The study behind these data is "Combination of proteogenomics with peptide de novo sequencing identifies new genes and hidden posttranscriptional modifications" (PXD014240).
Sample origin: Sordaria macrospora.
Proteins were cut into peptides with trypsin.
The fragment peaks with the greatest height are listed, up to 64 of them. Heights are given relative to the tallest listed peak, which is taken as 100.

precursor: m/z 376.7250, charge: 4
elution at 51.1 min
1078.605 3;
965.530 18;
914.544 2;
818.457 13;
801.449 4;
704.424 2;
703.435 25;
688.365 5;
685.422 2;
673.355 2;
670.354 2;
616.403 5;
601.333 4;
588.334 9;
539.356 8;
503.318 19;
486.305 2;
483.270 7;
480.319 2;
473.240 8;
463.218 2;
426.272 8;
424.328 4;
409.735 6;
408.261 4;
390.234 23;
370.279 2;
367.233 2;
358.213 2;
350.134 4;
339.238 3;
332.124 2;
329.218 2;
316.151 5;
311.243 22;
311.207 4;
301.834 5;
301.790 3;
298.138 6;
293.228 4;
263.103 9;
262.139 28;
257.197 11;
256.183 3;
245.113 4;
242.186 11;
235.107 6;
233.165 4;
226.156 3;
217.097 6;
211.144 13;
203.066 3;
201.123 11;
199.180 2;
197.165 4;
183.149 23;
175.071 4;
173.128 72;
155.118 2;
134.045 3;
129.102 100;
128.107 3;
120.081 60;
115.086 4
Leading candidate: SLKPLFDSLIKKD - secure
Mods: none
Molecular formula: C70H118N16O20
Bonds covered: 11 of 12
Taxon: Sordaria macrospora
Measured neutral mass: 1502.871 Da
Stretches of unproven order: S1-L2
Annotation: 120.081 Imm-F; 134.045 y1; 173.128 a2; 175.071 internal-DS-CO; 183.149 internal-PL-CO; 201.123 b2; 203.066 internal-DS; 211.144 internal-PL; 226.156 internal-KP; 235.107 internal-FD-CO; 242.186 internal-LK; 245.113 y2-NH3; 257.197 internal-KK; 262.139 y2; 263.103 internal-FD; 298.138 internal-DSL-H2O; 311.207 b3-H2O; 316.151 internal-DSL; 329.218 b3; 332.124 internal-FDS-H2O; 339.238 internal-LKP; 350.134 internal-FDS; 358.213 internal-PLF; 370.279 internal-IKK; 390.234 y3; 408.261 b4-H2O; 409.735 y7++; 426.272 b4; 463.218 internal-LFDS; 473.240 internal-PLFD; 483.270 y8++; 486.305 internal-KPLF; 503.318 y4; 539.356 b5; 588.334 y10++; 616.403 y5; 673.355 internal-PLFDSL; 685.422 y6-H2O; 703.435 y6; 801.449 b7; 818.457 y7; 965.530 y8; 1078.605 y9